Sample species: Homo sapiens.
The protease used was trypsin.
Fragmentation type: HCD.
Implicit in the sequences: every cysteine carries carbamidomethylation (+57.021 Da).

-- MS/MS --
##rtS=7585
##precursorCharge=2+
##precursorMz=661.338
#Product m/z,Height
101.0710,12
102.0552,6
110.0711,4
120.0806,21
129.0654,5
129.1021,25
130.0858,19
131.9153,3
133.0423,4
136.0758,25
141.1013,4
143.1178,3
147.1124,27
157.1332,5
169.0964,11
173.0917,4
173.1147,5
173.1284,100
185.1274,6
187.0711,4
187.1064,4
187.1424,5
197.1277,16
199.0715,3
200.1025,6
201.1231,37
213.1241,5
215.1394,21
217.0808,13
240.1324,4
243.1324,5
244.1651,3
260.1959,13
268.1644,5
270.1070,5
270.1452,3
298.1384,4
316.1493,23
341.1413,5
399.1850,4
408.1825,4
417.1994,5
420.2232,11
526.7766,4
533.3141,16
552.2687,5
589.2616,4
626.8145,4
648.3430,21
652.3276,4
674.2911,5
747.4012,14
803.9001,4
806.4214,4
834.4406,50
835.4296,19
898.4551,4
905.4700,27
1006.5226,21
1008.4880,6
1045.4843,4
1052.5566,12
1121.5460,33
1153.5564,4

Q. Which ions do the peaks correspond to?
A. y1 (147.1124), y2 (260.1959), y3 (420.2232), y4 (533.3141), y5 (648.3430), y6 (747.4012), y7 (834.4406), y8 (905.4700), y9 (1006.5226), y10 (1121.5460), b2 (201.1231), b3 (316.1493), b4 (417.1994), y1-H2O (129.1021), y1-NH3 (130.0858), y10-H2O++ (552.2687), b3-H2O (298.1384), b4-H2O (399.1850), a2 (173.1284), parent-H2O++ (652.3276), internal SV-H2O (169.0964), internal TA (173.0917), internal SV (187.1064), internal DT-H2O (199.0715), internal DT (217.0808), C(cam) immonium (133.0423)

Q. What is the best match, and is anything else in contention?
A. SLDTASVDLCIK
Confidence: firm
Close rivals: nothing close

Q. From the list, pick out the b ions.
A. b2, b3 and b4.

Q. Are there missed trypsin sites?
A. Zero missed sites.

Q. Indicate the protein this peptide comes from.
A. Trimethyllysine dioxygenase, mitochondrial (TMLHE, Q9NVH6), residues 94 to 105.